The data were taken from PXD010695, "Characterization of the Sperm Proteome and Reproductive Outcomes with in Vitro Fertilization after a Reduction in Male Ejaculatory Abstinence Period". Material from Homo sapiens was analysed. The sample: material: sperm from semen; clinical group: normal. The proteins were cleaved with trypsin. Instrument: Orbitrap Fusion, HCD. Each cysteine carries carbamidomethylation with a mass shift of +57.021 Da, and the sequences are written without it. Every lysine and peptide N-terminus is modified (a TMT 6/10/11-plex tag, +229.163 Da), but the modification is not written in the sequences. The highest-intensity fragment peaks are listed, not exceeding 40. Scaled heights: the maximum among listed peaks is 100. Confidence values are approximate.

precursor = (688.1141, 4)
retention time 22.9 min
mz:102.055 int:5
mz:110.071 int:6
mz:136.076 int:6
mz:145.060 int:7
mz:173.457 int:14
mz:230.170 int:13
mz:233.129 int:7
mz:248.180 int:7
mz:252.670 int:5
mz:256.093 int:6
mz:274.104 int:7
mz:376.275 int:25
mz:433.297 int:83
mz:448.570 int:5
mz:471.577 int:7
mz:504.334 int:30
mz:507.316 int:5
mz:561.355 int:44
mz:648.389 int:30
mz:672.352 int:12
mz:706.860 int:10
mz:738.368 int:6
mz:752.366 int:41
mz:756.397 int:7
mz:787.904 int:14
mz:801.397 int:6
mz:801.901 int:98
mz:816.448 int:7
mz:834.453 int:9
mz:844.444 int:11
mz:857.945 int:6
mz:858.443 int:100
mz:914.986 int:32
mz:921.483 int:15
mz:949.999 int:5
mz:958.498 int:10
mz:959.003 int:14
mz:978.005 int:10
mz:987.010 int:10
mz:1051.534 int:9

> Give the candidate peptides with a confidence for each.
NMIIDRENQCVIISGESGAGK
Confidence: confident, 99%
Runners-up: none close

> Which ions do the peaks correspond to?
- 102.055: imm E
- 145.060: internal SG
- 230.170: cleaved tag
- 252.670: y3++
- 256.093: internal SGE-H2O
- 274.104: internal SGE
- 376.275: y1
- 433.297: y2
- 504.334: y3
- 561.355: y4
- 648.389: y5
- 672.352: b9++
- 752.366: b10++
- 801.901: b11++
- 816.448: b5
- 834.453: y7
- 858.443: b12++
- 914.986: b13++
- 921.483: y8
- 958.498: b14++
- 959.003: b14++ 13C
- 978.005: b15-H2O++
- 987.010: b15++
- 1051.534: b16++

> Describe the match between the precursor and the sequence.
Calculation gives m/z 688.1149, hence an error of -1.1 ppm.

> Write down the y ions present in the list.
y1, y2, y3, y4, y5, y7 and y8.